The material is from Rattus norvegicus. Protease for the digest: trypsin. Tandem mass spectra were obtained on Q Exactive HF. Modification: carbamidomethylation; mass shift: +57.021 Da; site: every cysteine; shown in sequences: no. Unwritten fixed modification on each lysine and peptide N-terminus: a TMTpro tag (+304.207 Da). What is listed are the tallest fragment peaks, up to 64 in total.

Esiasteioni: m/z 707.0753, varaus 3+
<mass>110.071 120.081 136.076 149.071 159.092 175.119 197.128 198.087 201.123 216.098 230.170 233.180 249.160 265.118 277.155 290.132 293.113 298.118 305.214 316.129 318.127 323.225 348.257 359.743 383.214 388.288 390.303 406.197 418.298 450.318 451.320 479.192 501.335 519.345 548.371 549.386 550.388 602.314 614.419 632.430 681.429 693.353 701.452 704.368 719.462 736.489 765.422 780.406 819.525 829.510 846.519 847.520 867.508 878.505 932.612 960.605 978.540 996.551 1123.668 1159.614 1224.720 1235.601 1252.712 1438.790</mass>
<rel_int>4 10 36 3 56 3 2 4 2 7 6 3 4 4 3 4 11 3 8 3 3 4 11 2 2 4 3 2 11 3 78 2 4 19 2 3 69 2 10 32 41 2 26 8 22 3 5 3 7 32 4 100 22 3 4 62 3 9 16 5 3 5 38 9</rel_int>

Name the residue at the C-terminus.
Lysine, i.e. K.

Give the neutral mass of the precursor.
2118.204 Da. Working: subtract the proton mass 1.00728 from the m/z, then multiply by 3.

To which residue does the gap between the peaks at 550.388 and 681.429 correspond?
That is a gap of 131.041, so it matches methionine (M) (residue mass 131.040).

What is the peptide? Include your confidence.
LTLSQIYEWMVK
Certainty: 99%

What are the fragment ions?
136.076 → Imm-Y
159.092 → Imm-W
198.087 → int SQ-H2O
201.123 → int LS
216.098 → int SQ
249.160 → int IY-CO
265.118 → int YE-CO
277.155 → int IY
290.132 → int WM-CO
293.113 → int YE
298.118 → int EW-H2O
305.214 → tag ion
316.129 → int EW
318.127 → int WM
390.303 → a1
406.197 → int IYE
418.298 → b1
451.320 → y1
479.192 → int YEW
501.335 → b2-H2O
519.345 → b2
550.388 → y2
614.419 → b3-H2O
632.430 → b3
681.429 → y3
701.452 → b4-H2O
719.462 → b4
819.525 → a5
829.510 → b5-H2O
847.520 → b5
867.508 → y4
932.612 → a6
960.605 → b6
978.540 → y5-H2O
996.551 → y5
1123.668 → b7
1159.614 → y6
1224.720 → a8
1252.712 → b8
1438.790 → b9

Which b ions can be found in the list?
b1, b2, b3, b4, b5, b6, b7, b8 and b9.

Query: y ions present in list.
y1, y2, y3, y4, y5 and y6.

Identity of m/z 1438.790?
The ion b9 gives the peak at m/z 1438.790; it corresponds to the first 9 residues (LTLSQIYEW), charge 1+.

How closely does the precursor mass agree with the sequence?
The error is -0.2 ppm, given a calculated m/z of 707.0754.